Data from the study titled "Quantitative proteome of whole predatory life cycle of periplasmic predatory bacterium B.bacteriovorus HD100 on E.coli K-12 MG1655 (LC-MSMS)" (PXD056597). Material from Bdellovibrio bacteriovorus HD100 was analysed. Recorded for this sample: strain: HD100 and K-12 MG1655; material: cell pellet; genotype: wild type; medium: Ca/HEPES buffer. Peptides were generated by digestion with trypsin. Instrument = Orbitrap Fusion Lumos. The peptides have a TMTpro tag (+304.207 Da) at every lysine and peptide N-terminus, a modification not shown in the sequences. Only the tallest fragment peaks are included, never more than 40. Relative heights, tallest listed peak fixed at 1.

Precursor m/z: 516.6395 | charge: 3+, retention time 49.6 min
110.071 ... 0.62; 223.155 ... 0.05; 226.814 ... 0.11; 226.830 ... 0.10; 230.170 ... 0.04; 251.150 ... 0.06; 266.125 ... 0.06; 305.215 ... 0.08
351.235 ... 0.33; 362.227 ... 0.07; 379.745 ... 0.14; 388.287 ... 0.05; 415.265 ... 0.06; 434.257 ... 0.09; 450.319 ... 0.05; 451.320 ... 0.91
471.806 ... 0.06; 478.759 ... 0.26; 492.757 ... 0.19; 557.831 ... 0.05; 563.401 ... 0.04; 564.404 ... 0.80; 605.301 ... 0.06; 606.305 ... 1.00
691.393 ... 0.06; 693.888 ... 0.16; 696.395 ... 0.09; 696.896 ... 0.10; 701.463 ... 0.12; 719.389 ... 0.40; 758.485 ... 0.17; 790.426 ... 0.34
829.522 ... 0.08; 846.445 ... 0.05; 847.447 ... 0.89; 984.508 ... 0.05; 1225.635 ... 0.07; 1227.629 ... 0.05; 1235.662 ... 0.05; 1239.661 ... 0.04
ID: EGDIAGHLK [0.99]
Mods: only the fixed ones | Molecular formula: C56[13C]14H116N14[15N]4O20 | Calculated mass: 1546.8964 Da | Share of listed intensity explained: 83% | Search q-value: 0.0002 | Precursor neutral mass: 1546.897 Da
Fragment matches: [(110.071, "Imm-H"), (223.155, "int HL-CO"), (251.150, "int HL"), (266.125, "int AGH"), (305.215, "tag ion"), (351.235, "y3²⁺"), (379.745, "y4²⁺"), (415.265, "y5²⁺"), (434.257, "b1"), (451.320, "y1"), (471.806, "y6²⁺"), (492.757, "b7²⁺"), (557.831, "y8²⁺"), (564.404, "y2"), (606.305, "b3"), (691.393, "a4"), (701.463, "y3"), (719.389, "b4"), (758.485, "y4"), (790.426, "b5"), (829.522, "y5"), (847.447, "b6"), (984.508, "b7")]